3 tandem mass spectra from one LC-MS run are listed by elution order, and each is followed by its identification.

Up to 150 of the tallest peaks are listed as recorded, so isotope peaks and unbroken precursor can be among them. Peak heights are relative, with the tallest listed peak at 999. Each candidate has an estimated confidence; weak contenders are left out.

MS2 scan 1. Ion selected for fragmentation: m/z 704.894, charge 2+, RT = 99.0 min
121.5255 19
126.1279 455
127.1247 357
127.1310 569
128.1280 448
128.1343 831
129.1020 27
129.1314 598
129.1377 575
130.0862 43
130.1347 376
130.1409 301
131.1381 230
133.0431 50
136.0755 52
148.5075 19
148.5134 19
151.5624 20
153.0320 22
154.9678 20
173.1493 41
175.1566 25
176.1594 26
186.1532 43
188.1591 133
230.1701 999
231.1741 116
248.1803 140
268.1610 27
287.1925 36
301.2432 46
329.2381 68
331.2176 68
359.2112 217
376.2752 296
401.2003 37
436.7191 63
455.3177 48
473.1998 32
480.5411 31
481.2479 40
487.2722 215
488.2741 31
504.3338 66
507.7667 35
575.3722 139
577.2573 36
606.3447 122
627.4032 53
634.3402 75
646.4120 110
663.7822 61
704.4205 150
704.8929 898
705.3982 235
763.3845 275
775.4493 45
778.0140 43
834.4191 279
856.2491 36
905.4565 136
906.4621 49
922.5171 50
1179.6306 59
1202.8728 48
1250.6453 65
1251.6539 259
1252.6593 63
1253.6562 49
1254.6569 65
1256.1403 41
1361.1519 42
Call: [TMT6plex]-EQFEAAQK[TMT6plex]
Probability: 99%
Modified residues: a TMT 6/10/11-plex tag on the N-terminus and a TMT 6/10/11-plex tag on K8; Stretches of unproven order: none
Fragment matches: reporter = 126.1279, reporter = 127.1247, reporter = 127.1310, reporter = 128.1280, reporter = 128.1343, reporter = 129.1314, reporter = 129.1377, reporter = 130.1347, reporter = 130.1409, reporter = 131.1381, tag ion = 230.1701, tag ion iso1 = 231.1741, a1 = 331.2176, b1 = 359.2112, y1 = 376.2752, b2 = 487.2722, b2 iso1 = 488.2741, y2 = 504.3338, y3 = 575.3722, a3 = 606.3447, b3 = 634.3402, y4 = 646.4120, p^2+ = 704.8929, p^2+ iso1 = 705.3982, b4 = 763.3845, y5 = 775.4493, b5 = 834.4191, b6 = 905.4565, b6 iso1 = 906.4621, y6 = 922.5171

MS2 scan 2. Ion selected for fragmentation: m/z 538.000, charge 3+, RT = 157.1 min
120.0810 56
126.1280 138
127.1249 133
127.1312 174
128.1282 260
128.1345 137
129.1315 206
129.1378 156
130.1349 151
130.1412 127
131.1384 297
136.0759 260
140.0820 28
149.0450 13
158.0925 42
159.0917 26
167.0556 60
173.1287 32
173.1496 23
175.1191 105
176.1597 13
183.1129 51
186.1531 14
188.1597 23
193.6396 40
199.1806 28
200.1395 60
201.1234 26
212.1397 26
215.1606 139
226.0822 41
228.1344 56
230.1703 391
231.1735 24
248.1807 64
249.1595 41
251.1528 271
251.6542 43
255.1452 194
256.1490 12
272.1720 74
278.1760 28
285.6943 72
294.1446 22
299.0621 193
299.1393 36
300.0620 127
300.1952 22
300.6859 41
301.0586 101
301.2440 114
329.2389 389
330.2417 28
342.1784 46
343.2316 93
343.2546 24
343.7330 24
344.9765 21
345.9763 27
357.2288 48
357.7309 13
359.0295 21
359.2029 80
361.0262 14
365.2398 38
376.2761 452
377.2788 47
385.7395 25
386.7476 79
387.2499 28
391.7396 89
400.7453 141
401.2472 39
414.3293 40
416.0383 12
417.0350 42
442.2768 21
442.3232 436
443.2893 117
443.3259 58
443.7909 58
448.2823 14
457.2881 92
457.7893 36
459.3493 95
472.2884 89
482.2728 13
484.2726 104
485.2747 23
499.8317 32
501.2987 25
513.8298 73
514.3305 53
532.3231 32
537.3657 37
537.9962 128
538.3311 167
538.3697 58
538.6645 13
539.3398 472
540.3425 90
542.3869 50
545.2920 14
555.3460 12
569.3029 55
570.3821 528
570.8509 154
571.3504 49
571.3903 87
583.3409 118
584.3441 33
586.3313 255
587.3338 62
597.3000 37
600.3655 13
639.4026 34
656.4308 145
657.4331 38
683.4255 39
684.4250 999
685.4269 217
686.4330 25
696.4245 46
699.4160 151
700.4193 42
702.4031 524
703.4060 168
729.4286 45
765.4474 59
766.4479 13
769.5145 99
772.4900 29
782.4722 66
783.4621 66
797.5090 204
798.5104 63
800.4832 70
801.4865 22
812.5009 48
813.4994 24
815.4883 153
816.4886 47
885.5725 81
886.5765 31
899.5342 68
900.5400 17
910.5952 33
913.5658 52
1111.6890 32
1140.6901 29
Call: [TMT6plex]-RDVLSLLNLSPR
Probability: 90%
Modified residues: a TMT 6/10/11-plex tag on the N-terminus; Stretches of unproven order: none
Fragment matches: reporter = 126.1280, reporter = 127.1249, reporter = 127.1312, reporter = 128.1282, reporter = 128.1345, reporter = 129.1315, reporter = 129.1378, reporter = 130.1349, reporter = 130.1412, reporter = 131.1384, y1-NH3 = 158.0925, y1 = 175.1191, b1^2+ = 193.6396, y4-NH3^2+ = 228.1344, tag ion = 230.1703, tag ion iso1 = 231.1735, b2^2+ = 251.1528, b2^2+ iso1 = 251.6542, y2-NH3 = 255.1452, y2-NH3 iso1 = 256.1490, y2 = 272.1720, b3^2+ = 300.6859, y3-NH3 = 342.1784, b4^2+ = 357.2288, b4^2+ iso1 = 357.7309, y3 = 359.2029, b5-H2O^2+ = 391.7396, b5^2+ = 400.7453, b5^2+ iso1 = 401.2472, b6-H2O^2+ = 448.2823, b6^2+ = 457.2881, b6^2+ iso1 = 457.7893, y4 = 472.2884, b2-NH3 = 484.2726, b2-NH3 iso1 = 485.2747, b2 = 501.2987, b7^2+ = 513.8298, b7^2+ iso1 = 514.3305, p-NH3^3+ = 532.3231, p^3+ = 537.9962, p^3+ iso1 = 538.3311, p^3+ iso2 = 538.6645, y5-NH3 = 569.3029, b8^2+ = 570.8509, b8^2+ iso1 = 571.3504, b3-NH3 = 583.3409, b3-NH3 iso1 = 584.3441, y5 = 586.3313, y5 iso1 = 587.3338, b3 = 600.3655, b4-NH3 = 696.4245, y6 = 699.4160, y6 iso1 = 700.4193, a5 = 772.4900, b5-H2O = 782.4722, b5-NH3 = 783.4621, b5 = 800.4832, b5 iso1 = 801.4865, y7 = 812.5009, y7 iso1 = 813.4994, a6 = 885.5725, a6 iso1 = 886.5765, y8 = 899.5342, y8 iso1 = 900.5400, b6 = 913.5658, y10 = 1111.6890, b8 = 1140.6901

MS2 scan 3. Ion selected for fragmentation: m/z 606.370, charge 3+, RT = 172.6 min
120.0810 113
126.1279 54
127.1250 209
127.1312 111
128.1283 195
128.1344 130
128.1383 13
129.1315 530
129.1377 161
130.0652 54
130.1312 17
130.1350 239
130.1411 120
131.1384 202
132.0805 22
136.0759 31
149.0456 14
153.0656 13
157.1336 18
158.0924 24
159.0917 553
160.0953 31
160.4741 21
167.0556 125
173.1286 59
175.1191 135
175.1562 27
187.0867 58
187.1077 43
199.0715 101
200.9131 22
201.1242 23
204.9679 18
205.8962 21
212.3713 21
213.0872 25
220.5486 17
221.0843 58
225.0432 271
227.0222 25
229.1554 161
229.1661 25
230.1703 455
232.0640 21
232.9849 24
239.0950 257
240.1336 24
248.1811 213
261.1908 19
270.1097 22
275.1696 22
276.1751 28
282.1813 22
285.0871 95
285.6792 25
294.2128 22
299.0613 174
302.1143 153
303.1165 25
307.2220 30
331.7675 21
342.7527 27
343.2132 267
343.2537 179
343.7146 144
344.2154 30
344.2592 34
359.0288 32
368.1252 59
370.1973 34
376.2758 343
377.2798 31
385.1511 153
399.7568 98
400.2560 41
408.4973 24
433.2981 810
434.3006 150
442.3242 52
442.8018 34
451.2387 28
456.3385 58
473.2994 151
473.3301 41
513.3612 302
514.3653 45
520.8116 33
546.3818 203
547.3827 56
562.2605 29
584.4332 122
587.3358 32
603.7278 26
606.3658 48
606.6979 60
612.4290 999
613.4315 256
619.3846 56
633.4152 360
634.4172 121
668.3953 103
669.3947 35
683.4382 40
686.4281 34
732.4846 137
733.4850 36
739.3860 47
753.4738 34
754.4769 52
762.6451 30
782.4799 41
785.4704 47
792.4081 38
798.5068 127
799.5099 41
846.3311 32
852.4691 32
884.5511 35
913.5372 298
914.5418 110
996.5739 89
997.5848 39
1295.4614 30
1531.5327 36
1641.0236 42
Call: [TMT6plex]-ILGVWDTAVSLGK[TMT6plex]
Probability: 99%
Modified residues: a TMT 6/10/11-plex tag on the N-terminus and a TMT 6/10/11-plex tag on K13; Stretches of unproven order: T7-A8
Fragment matches: reporter = 126.1279, reporter = 127.1250, reporter = 127.1312, reporter = 128.1283, reporter = 128.1344, reporter = 128.1383, reporter = 129.1315, reporter = 129.1377, reporter = 130.1312, reporter = 130.1350, reporter = 130.1411, reporter = 131.1384, W immonium = 159.0917, W immonium iso1 = 160.0953, int SL-CO = 173.1286, int VS = 187.1077, int SL = 201.1242, tag ion = 230.1703, int WD = 302.1143, int WD iso1 = 303.1165, b1 = 343.2537, b1 iso1 = 344.2592, y1 = 376.2758, y1 iso1 = 377.2798, y2 = 433.2981, y2 iso1 = 434.3006, b2 = 456.3385, b3 = 513.3612, b3 iso1 = 514.3653, y3 = 546.3818, y3 iso1 = 547.3827, a4 = 584.4332, p^3+ = 606.3658, p^3+ iso1 = 606.6979, b4 = 612.4290, b4 iso1 = 613.4315, y4 = 633.4152, y4 iso1 = 634.4172, y5 = 732.4846, y5 iso1 = 733.4850, b5 = 798.5068, b5 iso1 = 799.5099, b6 = 913.5372, b6 iso1 = 914.5418, b7-H2O = 996.5739, b7-H2O iso1 = 997.5848

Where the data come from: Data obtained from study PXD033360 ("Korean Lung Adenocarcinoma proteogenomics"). Sample origin: Homo sapiens. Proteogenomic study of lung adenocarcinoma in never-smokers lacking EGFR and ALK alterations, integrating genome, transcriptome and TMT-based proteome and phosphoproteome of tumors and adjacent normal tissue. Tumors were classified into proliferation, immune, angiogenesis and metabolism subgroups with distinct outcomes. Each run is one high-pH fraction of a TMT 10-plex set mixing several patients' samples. The sample: material: lung tissue; clinical group: never-smoker lung adenocarcinoma without EGFR or ALK alteration; extract: tryptic peptides, high-pH reversed-phase fraction, global proteome; fraction: 3. Proteolytic enzyme: trypsin. Measured on Q Exactive (HCD).